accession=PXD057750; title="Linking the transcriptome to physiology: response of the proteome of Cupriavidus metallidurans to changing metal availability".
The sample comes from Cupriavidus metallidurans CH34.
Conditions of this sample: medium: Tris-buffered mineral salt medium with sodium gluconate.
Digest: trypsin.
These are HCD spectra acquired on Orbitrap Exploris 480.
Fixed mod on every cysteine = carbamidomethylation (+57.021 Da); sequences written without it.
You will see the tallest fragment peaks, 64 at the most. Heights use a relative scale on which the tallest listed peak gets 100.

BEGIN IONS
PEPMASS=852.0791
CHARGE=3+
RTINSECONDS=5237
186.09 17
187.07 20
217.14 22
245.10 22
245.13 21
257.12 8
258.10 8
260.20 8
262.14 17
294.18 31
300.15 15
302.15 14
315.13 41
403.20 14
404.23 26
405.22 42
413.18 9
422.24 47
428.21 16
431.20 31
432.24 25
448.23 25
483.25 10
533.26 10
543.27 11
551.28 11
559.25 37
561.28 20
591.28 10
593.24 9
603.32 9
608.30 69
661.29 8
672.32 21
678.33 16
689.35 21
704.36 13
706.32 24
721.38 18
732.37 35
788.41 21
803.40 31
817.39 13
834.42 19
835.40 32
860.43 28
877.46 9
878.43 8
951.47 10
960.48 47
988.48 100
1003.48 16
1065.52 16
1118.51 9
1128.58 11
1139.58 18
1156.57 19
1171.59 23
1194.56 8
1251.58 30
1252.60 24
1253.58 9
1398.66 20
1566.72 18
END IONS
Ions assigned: 262.14: y2, 432.24: y4, 561.28: y5, 689.35: y6, 788.41: y7, 951.47: y8, 1065.52: y9, 533.26: y9²⁺, 1194.56: y10, 1251.58: y11, 1398.66: y12, 1566.72: y14, 603.32: b5, 732.37: b6, 803.40: b7, 860.43: b8, 988.48: b9, 543.27: b10²⁺, 1156.57: b11, 672.32: y6-NH3, 960.48: a9, 1128.58: a11, 257.12: int(AGQ), 300.15: int(EGL), 315.13: int(QEG), 428.21: int(QEGL)
First choice: VREAFEAGQPAFGENYVQEGLDK (99%)
Modified residues: none
Elemental formula: C113H168N30O38
Monoisotopic mass: 2553.2136 Da
Cleavages seen: 16 of 22
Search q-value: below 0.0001
From protein: Pyridoxal phosphate homeostasis protein (yggS, Q1LJ66)
Organism: Cupriavidus metallidurans
Stretches of unproven order: V1-F5, G20-L21, D22-K23